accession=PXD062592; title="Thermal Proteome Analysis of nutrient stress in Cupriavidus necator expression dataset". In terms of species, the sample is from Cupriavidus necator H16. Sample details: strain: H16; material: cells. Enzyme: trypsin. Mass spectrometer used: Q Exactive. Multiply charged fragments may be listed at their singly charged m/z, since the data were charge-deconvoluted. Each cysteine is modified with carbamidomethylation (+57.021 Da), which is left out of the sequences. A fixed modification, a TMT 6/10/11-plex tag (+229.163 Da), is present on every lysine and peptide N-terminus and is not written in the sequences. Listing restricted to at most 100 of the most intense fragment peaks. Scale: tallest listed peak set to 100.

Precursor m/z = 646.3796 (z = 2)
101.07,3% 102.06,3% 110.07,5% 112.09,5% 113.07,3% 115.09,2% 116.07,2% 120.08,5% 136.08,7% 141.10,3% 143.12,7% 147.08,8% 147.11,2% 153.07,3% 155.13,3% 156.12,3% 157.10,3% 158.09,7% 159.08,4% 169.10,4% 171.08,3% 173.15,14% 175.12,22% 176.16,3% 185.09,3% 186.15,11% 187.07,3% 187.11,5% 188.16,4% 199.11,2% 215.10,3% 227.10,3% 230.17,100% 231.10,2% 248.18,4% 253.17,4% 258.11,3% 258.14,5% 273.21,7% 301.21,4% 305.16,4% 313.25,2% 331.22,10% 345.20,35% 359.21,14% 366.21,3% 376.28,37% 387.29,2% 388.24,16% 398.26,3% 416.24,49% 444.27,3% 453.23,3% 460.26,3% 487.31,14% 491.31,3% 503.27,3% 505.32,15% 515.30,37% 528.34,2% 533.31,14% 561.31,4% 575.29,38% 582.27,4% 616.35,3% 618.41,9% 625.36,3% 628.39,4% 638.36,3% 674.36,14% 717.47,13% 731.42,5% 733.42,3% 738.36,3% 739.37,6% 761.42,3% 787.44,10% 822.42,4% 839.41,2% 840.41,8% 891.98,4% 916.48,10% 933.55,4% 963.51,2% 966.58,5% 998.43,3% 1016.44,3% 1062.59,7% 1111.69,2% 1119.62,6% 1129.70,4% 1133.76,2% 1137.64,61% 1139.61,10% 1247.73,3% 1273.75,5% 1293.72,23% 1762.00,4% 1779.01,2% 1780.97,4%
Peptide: ETDVIEK
Confidence in the match: 99%
Could also be: -
Molecular formula: C51[13C]8H100N10[15N]2O19
Intensity explained: 34%
Cleavages seen: 6 of 6
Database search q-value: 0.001
Source protein: ATP synthase subunit alpha (atpA, Q0K5M5)
Order taken from the database: none
What each peak is:
102.06: immonium E
230.17: tag ion
331.22: a1
359.21: b1
376.28: y1
460.26: b2
487.31: y2-H2O
505.32: y2
575.29: b3
618.41: y3
674.36: b4
717.47: y4
787.44: b5
916.48: b6
933.55: y6